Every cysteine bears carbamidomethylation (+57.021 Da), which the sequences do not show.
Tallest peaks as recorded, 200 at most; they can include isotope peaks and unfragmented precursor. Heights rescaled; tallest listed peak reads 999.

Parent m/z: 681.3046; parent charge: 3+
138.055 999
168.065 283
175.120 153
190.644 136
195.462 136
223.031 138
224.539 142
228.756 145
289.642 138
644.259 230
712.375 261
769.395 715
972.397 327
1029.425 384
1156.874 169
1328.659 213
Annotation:
- y1, 175.120
- b6, 644.259
- y8, 712.375
- y9, 769.395
- b10, 972.397
- b11, 1029.425
ID: Q[Deamidated]GDRGEAGAQ[Deamidated]GPM[Oxidation]GPSGPAGAR
Probability correct: 55%
Alternatives: Q[Deamidated]GDRGEAGAQ[Deamidated]GP[Oxidation]MGPSGPAGAR (30%); none of these (15%)
Source protein: Collagen alpha-1(II) chain (COL2A1, P02458)

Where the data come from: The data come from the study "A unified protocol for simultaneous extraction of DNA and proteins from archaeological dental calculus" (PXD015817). In terms of species, the sample is from Homo sapiens. Sample conditions: material: archaeological dental calculus. The sample was digested using trypsin. Source instrument: Q Exactive.